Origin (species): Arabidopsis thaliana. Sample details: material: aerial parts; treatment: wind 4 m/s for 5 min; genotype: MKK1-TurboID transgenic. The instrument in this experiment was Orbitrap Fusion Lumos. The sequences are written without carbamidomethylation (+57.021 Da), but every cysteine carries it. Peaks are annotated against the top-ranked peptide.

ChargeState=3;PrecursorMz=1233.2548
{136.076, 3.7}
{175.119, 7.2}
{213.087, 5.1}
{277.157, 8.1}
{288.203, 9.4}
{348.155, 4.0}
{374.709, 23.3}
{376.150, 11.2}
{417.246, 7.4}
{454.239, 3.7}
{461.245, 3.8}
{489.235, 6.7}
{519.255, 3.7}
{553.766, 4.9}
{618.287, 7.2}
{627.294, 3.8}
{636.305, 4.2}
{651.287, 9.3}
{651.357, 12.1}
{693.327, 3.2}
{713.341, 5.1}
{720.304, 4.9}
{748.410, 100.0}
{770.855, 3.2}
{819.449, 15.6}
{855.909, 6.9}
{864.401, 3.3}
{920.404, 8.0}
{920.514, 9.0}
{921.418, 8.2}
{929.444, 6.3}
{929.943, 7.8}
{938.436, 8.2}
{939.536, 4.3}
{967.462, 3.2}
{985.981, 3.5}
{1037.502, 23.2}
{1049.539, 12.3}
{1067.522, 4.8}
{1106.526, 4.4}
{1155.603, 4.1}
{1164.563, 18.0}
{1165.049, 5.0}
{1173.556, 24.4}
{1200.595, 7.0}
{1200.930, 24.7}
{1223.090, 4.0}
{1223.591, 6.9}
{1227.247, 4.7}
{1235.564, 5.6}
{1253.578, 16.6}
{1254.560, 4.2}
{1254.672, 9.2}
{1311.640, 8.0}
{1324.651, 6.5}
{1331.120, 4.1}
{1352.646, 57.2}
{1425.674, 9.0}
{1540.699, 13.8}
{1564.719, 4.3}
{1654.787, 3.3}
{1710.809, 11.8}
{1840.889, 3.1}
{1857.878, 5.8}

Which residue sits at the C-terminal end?
R (arginine).

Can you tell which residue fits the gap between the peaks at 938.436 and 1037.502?
Observed 99.066, residue mass 99.068, matched to valine (V).

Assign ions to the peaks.
y1 (175.12), y2 (288.20), y3 (417.25), y5 (651.36), y6 (748.41), y6++ (374.71), y7 (819.45), y9 (1049.54), y10 (1164.56), y11 (1311.64), y12 (1425.67), y12++ (713.34), y13 (1540.70), y13++ (770.86), y15 (1710.81), y15++ (855.91), y16 (1857.88), y16++ (929.44), y17++ (985.98), y18++ (1067.52), y20++ (1173.56), y21++ (1223.09), y23++ (1331.12), b5 (651.29), b8 (938.44), b9 (1037.50), b9++ (519.26), b11 (1253.58), b11++ (627.29), b12 (1352.65), b14 (1564.72), b15++ (864.40), b16 (1840.89), y20-NH3++ (1165.05), b4-H3PO4 (454.24), b5-H3PO4++ (277.16), b6-H2O (720.30), b10-H2O (1106.53), b10-H2O++ (553.77), b11-H3PO4 (1155.60), b11-H2O (1235.56), b11-H2O++ (618.29), b12-H3PO4 (1254.67), a12 (1324.65), precursor-H3PO4+++ (1200.60), precursor-H2O+++ (1227.25), internal PD (213.09), internal PDY (376.15), internal PDYL (489.24), internal PDYLF (636.31), internal PDYLFG (693.33), imm Y (136.08), y16++ iso1 (929.94), precursor-H3PO4+++ iso1 (1200.93), y21++ iso1 (1223.59)

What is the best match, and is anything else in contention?
1) VRS[Phospho]EVSSIVSEVPDYLFGLDNFDETAPPHELR 95%

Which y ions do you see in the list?
y1, y2, y3, y5, y6, y7, y9, y10, y11, y12, y13, y15, y16, y17, y18, y20, y21 and y23.